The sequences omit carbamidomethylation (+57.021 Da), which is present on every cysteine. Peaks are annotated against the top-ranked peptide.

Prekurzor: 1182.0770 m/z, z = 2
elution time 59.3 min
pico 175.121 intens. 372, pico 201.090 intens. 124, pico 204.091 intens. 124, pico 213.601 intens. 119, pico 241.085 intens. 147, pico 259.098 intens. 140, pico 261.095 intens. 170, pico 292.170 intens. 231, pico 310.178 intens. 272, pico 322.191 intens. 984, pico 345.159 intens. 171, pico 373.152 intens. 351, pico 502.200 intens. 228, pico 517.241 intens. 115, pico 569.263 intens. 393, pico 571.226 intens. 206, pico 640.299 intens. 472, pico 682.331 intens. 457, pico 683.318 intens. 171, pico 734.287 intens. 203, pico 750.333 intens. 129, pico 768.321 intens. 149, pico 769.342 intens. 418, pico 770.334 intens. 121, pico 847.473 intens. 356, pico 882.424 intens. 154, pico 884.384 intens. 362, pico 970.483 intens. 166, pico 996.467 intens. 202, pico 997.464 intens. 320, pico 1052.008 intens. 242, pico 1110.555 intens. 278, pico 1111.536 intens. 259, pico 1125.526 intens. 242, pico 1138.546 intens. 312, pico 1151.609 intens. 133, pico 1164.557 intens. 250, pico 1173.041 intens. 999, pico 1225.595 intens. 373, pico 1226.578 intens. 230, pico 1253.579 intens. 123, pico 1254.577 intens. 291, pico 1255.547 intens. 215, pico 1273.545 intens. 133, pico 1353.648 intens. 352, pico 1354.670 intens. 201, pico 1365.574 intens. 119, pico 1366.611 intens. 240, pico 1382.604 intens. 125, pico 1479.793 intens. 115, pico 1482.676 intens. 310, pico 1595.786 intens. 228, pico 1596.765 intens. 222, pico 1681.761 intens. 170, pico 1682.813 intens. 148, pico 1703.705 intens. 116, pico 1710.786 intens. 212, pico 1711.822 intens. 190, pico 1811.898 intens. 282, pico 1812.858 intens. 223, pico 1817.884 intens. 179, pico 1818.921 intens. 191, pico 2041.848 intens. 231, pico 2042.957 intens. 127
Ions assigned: 175.12 y1 +R | 322.19 y2 +F | 682.33 y6 | 884.38 y8 +SD | 997.46 y9 +I | 1110.56 y10 +I | 1225.60 y11 +D | 1353.65 y12 +K | 1595.79 y14 +LE | 1710.79 y15 +D | 1811.90 y16 +T | 970.48 y17++ +K | 1052.01 y18++ +Y | 261.10 b2 +EM | 768.32 b6 | 1138.55 b9 +LEK | 1253.58 b10 +D | 1173.04 precursor-H2O++
Assignment: EMYKTDLEKDIISDTSGDFR (99%)
PTMs: none | Calculated monoisotopic mass: 2362.0999 Da | Error: +16.7 ppm | Bond coverage: 13 of 19 | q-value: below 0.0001 | Observed mass: 2362.139 Da | Order not fixed by the main ion series: E1-M2, L7-E8, S13-D14, T15-D18

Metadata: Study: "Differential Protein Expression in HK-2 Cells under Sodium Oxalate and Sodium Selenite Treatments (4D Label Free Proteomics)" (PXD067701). The sample is from Homo sapiens. The protein sample was treated with trypsin for digestion. The peptide ions were fragmented by HCD; the mass spectrometer was Q Exactive.